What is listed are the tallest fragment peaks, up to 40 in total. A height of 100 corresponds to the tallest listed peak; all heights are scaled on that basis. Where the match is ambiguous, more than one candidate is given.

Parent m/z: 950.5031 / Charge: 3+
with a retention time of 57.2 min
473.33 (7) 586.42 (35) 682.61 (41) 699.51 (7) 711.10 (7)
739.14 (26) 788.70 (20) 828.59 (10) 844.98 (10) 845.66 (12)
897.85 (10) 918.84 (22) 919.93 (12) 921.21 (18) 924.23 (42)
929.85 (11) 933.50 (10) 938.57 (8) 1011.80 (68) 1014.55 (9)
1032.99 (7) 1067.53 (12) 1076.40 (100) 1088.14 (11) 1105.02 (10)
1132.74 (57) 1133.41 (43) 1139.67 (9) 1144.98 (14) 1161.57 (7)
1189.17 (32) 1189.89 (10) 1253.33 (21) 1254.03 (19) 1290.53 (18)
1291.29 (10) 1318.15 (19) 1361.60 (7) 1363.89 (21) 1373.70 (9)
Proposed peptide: (cam)-ASEQLLEEGFIVLPYTSDDVVLARK
Confidence: low
Other candidates: ASE(cam)QLLEEGFIVLPYTSDDVVLARK (very low)
Positional isomers that this scan does not fully resolve.
Observed mass: 2848.487 Da
Explained peaks, taking the likeliest candidate: 1076.40 = y19++, 1011.80 = y18++, 1132.74 = y20++ or b20++, 682.61 = y12++, 586.42 = b5 or y5, 1189.17 = y21++, 739.14 = y13++, 918.84 = y16++, 1363.89 = y12, 1253.33 = y22++, 788.70 = y14++, 1318.15 = y23++, 828.59 = b7, 844.98 = y15++, 1373.70 = b12, 1014.55 = b9, 473.33 = b4, 1361.60 = y24++, 699.51 = b6, 1161.57 = b10

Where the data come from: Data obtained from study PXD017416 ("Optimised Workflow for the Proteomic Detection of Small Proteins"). Sampled organism(s): Bacillus subtilis subsp. subtilis str. 168. Experimental condition: strain: 168 trp+; material: cells (intracellular proteins); extract: Lys-C digest; method: LTQ Orbitrap Elite, CID. Fragmentation by CID. Low-resolution MS/MS; allow 0.5 m/z on fragment masses.